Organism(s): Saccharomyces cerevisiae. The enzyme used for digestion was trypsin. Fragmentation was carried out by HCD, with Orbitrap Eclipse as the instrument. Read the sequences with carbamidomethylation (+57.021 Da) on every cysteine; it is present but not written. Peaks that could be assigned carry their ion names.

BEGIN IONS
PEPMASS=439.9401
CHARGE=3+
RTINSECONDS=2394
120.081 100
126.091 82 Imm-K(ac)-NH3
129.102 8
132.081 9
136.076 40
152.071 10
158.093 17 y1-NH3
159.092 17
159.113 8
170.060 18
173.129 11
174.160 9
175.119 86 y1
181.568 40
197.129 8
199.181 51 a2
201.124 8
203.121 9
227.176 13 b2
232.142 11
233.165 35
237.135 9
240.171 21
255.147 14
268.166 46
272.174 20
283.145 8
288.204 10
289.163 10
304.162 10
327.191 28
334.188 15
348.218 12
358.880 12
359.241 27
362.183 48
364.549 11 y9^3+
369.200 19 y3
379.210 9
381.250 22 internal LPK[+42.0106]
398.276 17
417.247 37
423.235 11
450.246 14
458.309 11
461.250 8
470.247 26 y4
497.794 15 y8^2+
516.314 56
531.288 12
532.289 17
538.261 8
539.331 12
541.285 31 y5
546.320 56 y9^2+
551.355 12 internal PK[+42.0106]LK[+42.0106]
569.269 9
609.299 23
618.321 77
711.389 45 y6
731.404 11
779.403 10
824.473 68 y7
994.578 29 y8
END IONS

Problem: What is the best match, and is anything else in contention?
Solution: {"ILPK[+42.0106]LK[+42.0106]ATGHR": "very likely, 90%"}